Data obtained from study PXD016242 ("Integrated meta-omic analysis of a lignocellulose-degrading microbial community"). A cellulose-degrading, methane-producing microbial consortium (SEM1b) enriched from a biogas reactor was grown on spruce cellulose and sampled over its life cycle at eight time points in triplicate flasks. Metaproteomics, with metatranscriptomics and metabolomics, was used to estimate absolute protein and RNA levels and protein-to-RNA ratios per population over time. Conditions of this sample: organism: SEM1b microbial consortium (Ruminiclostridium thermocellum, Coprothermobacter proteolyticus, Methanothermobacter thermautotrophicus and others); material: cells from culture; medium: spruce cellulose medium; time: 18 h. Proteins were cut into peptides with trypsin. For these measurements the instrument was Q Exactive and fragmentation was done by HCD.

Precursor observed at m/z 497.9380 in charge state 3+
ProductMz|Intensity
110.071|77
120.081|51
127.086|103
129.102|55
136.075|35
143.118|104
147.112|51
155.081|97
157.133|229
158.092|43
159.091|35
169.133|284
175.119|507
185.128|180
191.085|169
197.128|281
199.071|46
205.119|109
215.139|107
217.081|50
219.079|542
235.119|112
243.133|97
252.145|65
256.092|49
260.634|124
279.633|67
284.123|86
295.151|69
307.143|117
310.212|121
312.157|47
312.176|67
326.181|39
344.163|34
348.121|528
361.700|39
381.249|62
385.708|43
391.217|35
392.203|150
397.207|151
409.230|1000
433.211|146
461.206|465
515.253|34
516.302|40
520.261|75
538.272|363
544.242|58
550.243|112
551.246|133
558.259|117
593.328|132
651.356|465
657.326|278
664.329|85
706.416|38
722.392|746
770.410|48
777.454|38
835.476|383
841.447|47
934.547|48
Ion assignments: 175.119 y1, 312.176 y2, 409.230 y3, 205.119 y3++, 538.272 y4, 651.356 y5, 326.181 y5++, 722.392 y6, 361.700 y6++, 835.476 y7, 934.547 y8, 516.302 y9++, 219.079 b2, 348.121 b3, 461.206 b4, 558.259 b5, 657.326 b6, 770.410 b7, 841.447 b8, 158.092 y1-NH3, 295.151 y2-NH3, 391.217 y3-H2O, 392.203 y3-NH3, 520.261 y4-H2O, 260.634 y4-H2O++, 155.081 b2-CH4SO, 284.123 b3-CH4SO, 397.207 b4-CH4SO, 593.328 b6-CH4SO, 706.416 b7-CH4SO, 777.454 b8-CH4SO, 191.085 a2, 433.211 a4, 157.133 int. IA-CO, 169.133 int. PV-CO, 185.128 int. IA, 197.128 int. PV, 215.139 int. EI-CO, 235.119 int. PH, 243.133 int. EI, 310.212 int. IPV, 381.249 int. PVIA, 110.071 immonium H
Candidates:
#1 M(+15.99)AEIPVIAIEPHR	0.99
Modified residues: oxidation on M1
Formula: C66H110N18O19S
Theoretical neutral mass: 1490.7915 Da
Mass error: +0.4 ppm
Bond coverage: 11 of 12